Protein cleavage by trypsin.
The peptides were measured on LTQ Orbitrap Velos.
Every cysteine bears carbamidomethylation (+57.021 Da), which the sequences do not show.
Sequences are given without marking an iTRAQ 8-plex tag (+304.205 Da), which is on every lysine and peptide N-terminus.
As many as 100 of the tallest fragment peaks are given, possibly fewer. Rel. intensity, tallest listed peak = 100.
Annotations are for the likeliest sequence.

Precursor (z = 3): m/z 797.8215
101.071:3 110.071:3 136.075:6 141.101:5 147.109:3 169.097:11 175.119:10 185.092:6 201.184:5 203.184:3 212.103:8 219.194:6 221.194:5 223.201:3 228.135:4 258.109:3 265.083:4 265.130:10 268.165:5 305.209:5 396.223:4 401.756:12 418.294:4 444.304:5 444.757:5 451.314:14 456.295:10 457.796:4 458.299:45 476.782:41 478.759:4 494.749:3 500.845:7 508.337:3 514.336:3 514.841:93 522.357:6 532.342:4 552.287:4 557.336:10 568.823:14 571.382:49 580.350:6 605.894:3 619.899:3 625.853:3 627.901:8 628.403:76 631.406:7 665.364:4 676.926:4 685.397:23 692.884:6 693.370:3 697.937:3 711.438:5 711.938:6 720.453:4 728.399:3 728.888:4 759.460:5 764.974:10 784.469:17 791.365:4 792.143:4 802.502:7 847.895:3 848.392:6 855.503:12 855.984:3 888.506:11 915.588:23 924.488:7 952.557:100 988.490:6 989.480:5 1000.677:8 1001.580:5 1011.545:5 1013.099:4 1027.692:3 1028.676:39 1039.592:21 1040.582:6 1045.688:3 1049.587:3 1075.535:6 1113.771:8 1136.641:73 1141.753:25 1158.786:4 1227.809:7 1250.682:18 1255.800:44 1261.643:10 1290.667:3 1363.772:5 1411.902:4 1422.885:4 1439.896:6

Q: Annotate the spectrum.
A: y1+ +R 175.119; y4+ +PAL 456.295; y5+ +T 557.336; y6+ +Q 685.397; y7+ +V 784.469; y8+ +A 855.503; y9+ +P 952.557; y9++ 476.782; y10+ +S 1039.592; y11+ +P 1136.641; y11++ 568.823; y12+ +N 1250.682; y12++ 625.853; y13+ +L 1363.772; b4+ 802.502; b4++ 401.756; b5+ +L 915.588; b5++ 458.299; b6+ +L 1028.676; b6++ 514.841; b7+ +L 1141.753; b7++ 571.382; b8+ +N 1255.800; b8++ 628.403; b9++ +P 676.926; b10+ +S 1439.896; b10++ 720.453; b8-NH3++ 619.899; b10-H2O++ 711.438; b10-NH3++ 711.938; a6+ 1000.677; a7+ 1113.771; a8+ 1227.809; precursor-NH3+++ 792.143; int. PA-CO 141.101; int. PA 169.097; int. PS 185.092; int. NP 212.103; int. LN 228.135; int. PAV 268.165; int. PAVQ 396.223; Q immonium 101.071

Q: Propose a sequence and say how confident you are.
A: RLVELLLNPSPAVQTPALR
Match confidence: high, 99%